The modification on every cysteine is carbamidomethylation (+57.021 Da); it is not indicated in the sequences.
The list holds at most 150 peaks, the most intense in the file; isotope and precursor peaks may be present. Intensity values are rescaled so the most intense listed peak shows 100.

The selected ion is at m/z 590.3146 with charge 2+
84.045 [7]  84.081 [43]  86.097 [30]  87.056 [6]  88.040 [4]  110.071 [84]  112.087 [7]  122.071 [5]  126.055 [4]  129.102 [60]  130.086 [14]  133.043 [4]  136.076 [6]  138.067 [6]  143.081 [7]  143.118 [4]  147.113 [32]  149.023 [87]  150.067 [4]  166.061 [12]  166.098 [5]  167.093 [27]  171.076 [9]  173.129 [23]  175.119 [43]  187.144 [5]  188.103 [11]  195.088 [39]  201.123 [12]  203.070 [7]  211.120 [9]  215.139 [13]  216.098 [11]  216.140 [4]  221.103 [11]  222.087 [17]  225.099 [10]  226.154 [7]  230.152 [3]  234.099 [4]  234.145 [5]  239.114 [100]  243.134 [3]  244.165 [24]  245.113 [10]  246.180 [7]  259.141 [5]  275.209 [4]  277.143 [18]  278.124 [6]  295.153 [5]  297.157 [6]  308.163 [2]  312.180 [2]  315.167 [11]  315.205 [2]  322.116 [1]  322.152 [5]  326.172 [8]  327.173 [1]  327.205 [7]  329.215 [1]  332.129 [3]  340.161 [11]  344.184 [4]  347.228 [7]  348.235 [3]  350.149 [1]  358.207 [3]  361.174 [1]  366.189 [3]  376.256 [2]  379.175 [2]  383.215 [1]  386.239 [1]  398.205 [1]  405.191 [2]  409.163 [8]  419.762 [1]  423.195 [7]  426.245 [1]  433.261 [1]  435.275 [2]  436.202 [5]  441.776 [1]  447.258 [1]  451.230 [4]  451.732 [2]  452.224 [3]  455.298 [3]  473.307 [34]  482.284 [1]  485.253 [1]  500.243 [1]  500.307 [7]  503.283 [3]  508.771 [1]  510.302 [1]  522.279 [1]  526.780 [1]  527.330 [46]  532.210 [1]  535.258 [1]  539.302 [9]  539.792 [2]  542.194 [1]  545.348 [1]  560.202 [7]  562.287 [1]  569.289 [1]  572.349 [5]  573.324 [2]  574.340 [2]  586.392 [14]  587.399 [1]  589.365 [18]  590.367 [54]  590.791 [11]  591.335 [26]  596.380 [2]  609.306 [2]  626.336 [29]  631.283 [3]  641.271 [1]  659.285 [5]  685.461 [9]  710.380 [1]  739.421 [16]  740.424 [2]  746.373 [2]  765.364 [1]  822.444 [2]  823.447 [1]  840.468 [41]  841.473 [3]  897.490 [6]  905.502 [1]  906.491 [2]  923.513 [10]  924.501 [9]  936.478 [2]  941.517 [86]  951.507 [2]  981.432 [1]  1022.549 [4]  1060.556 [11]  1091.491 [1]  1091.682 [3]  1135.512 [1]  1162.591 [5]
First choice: THTTISGVAHR (confident, 99%)
Modifications: none | Elemental formula: C49H82N18O16 | Mass error: -0.8 ppm | Bonds covered: 10 of 10 | Observed mass: 1178.615 Da | Stretches of unproven order: none
Ions assigned: b2+ (239.114); y9+ (941.517); imm H (110.071); y1+ (175.119); y8+ (840.468); imm L/I (86.097); y6+ (626.336); y7+ (739.421); int(SGVA) (315.167); b3+ (340.161); y10-H2O+ (1060.556); b2-H2O+ (221.103); y9-H2O+ (923.513); y5+ (539.302); a2+ (211.120); imm R-NH3 (112.087); b4-H2O+ (423.195); y2-NH3+ (295.153); b3-H2O+ (322.152); y3-NH3+ (366.189); y8+ isotope (841.473); y2+ (312.180); y10++ (539.792); y6-NH3+ (609.306); y7+ isotope (740.424); y4+ (482.284); y5-NH3+ (522.279); y3+ (383.215)

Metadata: The sample derives from Schistosoma mansoni. Experimental condition: material: male head; time: adult, 45 days after mouse infection; sex: male. Proteolytic enzyme: trypsin.